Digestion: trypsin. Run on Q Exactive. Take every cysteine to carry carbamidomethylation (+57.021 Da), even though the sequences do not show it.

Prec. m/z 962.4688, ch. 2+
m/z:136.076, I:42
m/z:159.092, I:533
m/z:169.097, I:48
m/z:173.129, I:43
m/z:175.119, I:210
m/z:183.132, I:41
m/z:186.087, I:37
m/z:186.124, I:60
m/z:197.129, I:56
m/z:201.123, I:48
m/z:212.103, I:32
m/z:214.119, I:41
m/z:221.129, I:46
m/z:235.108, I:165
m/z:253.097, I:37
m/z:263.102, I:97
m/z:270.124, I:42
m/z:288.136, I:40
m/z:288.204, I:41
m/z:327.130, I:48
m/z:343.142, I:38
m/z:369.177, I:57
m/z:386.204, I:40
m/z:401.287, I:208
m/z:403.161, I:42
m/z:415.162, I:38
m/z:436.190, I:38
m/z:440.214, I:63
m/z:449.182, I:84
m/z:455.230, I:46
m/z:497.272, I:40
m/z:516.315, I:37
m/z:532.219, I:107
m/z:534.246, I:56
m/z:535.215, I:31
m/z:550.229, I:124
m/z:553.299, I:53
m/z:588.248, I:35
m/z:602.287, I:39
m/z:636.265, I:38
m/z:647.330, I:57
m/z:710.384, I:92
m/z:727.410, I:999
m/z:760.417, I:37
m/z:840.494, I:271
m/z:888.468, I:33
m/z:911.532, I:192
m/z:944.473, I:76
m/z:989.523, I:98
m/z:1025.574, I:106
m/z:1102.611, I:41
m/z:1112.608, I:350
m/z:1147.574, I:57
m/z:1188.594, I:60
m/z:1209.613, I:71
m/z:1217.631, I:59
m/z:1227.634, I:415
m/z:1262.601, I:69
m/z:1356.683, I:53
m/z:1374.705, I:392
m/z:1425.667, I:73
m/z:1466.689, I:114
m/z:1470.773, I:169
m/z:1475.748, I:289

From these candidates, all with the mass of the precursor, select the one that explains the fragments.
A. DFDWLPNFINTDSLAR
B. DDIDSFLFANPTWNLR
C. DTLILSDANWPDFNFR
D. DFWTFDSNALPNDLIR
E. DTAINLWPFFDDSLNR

D; DFWTFDSNALPNDLIR. The b and y ion matches total 3 for A, 2 for B, 1 for C, 15 for D and 1 for E.

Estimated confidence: 99%
Peak identities:
- 727.41: y6
- 159.09: imm W
- 1227.63: y11
- 1374.71: y12
- 1112.61: y10
- 1475.75: y13
- 840.49: y7
- 175.12: y1
- 401.29: y3
- 911.53: y8
- 235.11: a2
- 550.23: b4
- 532.22: b4-H2O
- 1025.57: y9
- 263.10: b2
- 710.38: y6-NH3
- 449.18: b3
- 1209.61: y11-H2O
- 440.21: internal-LPND
- 553.30: internal-PNDLI
- 1356.68: y12-H2O
- 327.13: internal-PND
- 270.12: internal-WT-H2O
- 288.20: y2
- 386.20: internal-SNAL
- 288.14: internal-WT
- 186.09: internal-NA
- 516.32: y4
- 212.10: internal-PN